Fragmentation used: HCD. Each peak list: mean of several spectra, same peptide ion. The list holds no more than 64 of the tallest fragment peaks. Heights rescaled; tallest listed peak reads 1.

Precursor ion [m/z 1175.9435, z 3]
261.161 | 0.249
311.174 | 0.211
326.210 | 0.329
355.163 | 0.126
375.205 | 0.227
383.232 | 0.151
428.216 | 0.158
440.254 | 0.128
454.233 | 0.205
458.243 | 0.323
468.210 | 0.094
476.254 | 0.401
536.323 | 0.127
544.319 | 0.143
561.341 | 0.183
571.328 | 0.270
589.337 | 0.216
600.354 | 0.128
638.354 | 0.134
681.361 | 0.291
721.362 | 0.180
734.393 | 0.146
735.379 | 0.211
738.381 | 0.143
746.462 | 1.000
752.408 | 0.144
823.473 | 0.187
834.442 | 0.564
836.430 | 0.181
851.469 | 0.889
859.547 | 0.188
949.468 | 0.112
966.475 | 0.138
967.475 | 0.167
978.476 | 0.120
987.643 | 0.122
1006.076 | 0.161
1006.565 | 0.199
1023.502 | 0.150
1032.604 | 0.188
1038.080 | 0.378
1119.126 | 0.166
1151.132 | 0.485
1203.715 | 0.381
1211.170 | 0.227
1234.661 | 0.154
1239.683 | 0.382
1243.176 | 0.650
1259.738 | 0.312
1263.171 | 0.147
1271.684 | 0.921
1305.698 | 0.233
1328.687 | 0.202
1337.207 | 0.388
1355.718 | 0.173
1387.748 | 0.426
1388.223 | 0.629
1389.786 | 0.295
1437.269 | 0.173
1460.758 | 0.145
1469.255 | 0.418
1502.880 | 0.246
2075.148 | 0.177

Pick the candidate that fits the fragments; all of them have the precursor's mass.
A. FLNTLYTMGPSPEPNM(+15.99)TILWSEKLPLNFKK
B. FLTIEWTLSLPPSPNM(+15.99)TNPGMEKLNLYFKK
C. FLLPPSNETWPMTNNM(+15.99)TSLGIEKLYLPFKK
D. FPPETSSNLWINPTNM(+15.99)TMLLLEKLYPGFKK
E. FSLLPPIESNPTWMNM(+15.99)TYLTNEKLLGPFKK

Chosen: A (FLNTLYTMGPSPEPNM(+15.99)TILWSEKLPLNFKK). Totals of matched b and y ions: 19 for A, 2 for B, 2 for C, 0 for D and 1 for E.

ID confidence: confident
Fragment ions: b2 (261.16) | b3 (375.21) | b4-H2O (458.24) | b4 (476.25) | y4 (536.32) | a5 (561.34) | b5-H2O (571.33) | b5 (589.34) | int PLNFK (600.35) | b6-H2O (734.39) | b6-NH3 (735.38) | y6 (746.46) | b6 (752.41) | b7-NH3 (836.43) | y7 (859.55) | b8-H2O (966.48) | b8-NH3 (967.48) | y8 (987.64) | y17-CH4SO++ (1006.08) | y17-CH4SO++ iso1 (1006.57) | b9-H2O (1023.50) | y17++ (1038.08) | y19-CH4SO++ (1119.13) | y19++ (1151.13) | y10 (1203.72) | y21-CH4SO++ (1211.17) | y21-NH3++ (1234.66) | y22-CH4SO++ (1239.68) | y21++ (1243.18) | y22-NH3++ (1263.17) | y22++ (1271.68) | y23-NH3++ (1328.69) | y23++ (1337.21) | y11 (1389.79) | y25-CH4SO++ (1437.27) | y25-NH3++ (1460.76) | y25++ (1469.26) | y12 (1502.88) | y17 (2075.15)